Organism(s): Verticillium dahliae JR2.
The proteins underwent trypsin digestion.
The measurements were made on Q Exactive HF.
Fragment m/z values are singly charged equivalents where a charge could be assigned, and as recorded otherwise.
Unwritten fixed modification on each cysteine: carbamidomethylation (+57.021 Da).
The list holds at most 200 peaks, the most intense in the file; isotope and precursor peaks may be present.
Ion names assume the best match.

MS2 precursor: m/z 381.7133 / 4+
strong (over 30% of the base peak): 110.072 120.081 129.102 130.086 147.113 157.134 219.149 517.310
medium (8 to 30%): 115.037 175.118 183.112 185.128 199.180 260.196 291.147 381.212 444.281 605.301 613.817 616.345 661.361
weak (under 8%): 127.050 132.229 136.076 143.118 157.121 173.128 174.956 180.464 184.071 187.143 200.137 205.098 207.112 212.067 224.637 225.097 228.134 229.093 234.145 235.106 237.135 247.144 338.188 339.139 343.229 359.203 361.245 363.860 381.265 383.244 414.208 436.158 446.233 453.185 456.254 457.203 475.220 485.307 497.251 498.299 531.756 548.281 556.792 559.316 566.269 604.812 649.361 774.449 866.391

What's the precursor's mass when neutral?
Subtract 1.00728 from the m/z and multiply the result by 4: 1522.824 Da.

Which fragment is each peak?
mz,ion
110.072,H immonium
129.102,y1-18
130.086,y1-17
136.076,Y immonium
147.113,y1
157.134,a2
185.128,b2
200.137,internal-LN-28
225.097,internal-SH
228.134,internal-LN
229.093,internal-NN
260.196,y2
339.139,internal-NSH
343.229,y3-18
361.245,y3
453.185,internal-NNSH
456.254,y7^2
498.299,y4
548.281,y9-17^2
556.792,y9^2
604.812,y10-18^2
605.301,y10-17^2
613.817,y10^2
661.361,y5
774.449,y6

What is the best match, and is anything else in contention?
ALLNNSHIYHTIK (high)

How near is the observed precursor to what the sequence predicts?
Calculated m/z: 381.7137; error: -1.0 ppm.

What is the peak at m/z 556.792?
That's y9^2 at m/z 556.792, in other words the last 9 residues (NSHIYHTIK), charge 2+.

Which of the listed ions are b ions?
b2.